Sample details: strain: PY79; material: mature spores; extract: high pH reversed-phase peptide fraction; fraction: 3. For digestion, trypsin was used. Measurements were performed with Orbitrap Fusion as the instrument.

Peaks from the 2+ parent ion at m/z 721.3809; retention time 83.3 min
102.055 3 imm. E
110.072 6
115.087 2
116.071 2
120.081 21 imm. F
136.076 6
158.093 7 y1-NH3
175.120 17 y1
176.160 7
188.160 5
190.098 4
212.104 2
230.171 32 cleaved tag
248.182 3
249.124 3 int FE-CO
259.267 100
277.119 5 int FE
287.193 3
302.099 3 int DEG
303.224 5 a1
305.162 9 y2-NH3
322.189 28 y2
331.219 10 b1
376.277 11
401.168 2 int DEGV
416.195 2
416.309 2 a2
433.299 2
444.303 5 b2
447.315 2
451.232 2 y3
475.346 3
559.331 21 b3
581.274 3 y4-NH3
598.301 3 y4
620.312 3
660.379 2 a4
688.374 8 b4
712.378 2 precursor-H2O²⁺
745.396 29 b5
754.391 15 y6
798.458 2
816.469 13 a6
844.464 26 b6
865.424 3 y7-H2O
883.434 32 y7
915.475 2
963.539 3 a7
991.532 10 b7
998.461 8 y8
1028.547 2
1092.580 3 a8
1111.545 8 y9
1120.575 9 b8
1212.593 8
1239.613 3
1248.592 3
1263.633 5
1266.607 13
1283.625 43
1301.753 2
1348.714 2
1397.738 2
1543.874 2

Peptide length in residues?
10 residues.

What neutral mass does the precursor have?
1440.747 Da, from (m/z − 1.00728) × 2.

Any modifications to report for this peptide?
Yes, specifically a TMT 6/10/11-plex tag on the N-terminus.

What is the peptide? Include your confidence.
(+229.16)-TLDEGVFEFR
Confidence: 99%

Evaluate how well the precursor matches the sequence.
The m/z should be 721.3799 in theory, so the error is +1.4 ppm.

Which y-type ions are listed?
y1, y2, y3, y4, y6, y7, y8 and y9.